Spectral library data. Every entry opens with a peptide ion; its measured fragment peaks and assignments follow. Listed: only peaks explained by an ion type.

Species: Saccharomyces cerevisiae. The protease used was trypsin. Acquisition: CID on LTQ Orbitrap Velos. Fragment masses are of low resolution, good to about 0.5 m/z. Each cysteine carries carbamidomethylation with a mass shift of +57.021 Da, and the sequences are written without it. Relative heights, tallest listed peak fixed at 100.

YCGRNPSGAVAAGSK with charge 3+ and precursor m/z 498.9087
324.10[6] [b2]
409.45[8] [b7-18^2]
418.27[11] [b7^2]
433.25[12] [y5]
434.32[4] [y5 13C]
532.10[12] [b10^2 or y6]
577.47[14] [y13-18^2]
586.45[100] [y13^2]
603.41[5] [y7]
651.22[6] [b5]
660.34[27] [y8]
661.42[8] [y8 13C]
666.47[30] [y14^2]
Probability correct: 0.99

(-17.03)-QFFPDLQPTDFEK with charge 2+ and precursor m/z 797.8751
586.29[10] [y10-18^2]
595.35[64] [y10^2]
618.36[24] [b5]
639.36[5] [y5]
668.89[17] [y11^2]
731.35[31] [b6]
732.29[7] [b6 13C]
736.41[100] [y6]
737.41[5] [y6 13C]
847.42[14] [y7-17]
859.38[25] [b7]
864.42[37] [y7]
977.45[11] [y8]
Probability correct: 0.99

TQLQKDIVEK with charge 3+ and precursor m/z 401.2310
212.11[2] [b2-18]
230.10[11] [b2]
343.36[3] [b3]
366.36[7] [y6^2]
375.23[40] [y3]
376.25[3] [y3 13C]
421.57[9] [y7-18^2]
430.39[3] [y7^2]
486.99[100] [y8^2]
542.23[14] [y9-18^2 or y9-17^2]
550.68[12] [y9^2]
603.43[6] [y5]
604.42[2] [y5 13C]
714.43[2] [b6]
731.55[4] [y6]
Probability correct: 0.99

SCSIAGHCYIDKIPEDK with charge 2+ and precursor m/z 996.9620
373.27[5] [y3-18]
470.21[14] [y4-18 or y8-18^2]
488.27[85] [y4]
489.23[13] [y4 13C]
583.35[4] [y5-18]
601.35[7] [y5]
709.60[4] [y11^2]
713.34[9] [b7]
729.42[18] [y6]
730.45[8] [y6 13C]
753.64[21] [b13^2]
773.40[8] [y13^2]
830.20[5] [y14^2]
844.47[9] [y7]
845.62[4] [y7 13C]
873.37[12] [b8]
924.19[28] [b16^2]
957.70[4] [y8]
1036.44[9] [b9]
1037.50[4] [b9 13C]
1120.61[4] [y9]
1149.53[26] [b10]
1150.56[8] [b10 13C]
1264.67[49] [b11]
1265.58[24] [b11 13C]
1280.70[10] [y10]
1281.68[9] [y10 13C]
1392.68[24] [b12]
1393.78[13] [b12 13C]
1399.78[4] [y11-18]
1417.80[6] [y11]
1474.87[13] [y12]
1475.82[5] [y12 13C]
1477.77[5] [a13]
1487.76[100] [b13-18]
1488.74[63] [b13-18 13C]
1505.77[44] [b13]
1506.85[24] [b13 13C]
1545.78[7] [y13]
1546.81[7] [y13 13C]
Probability correct: 0.99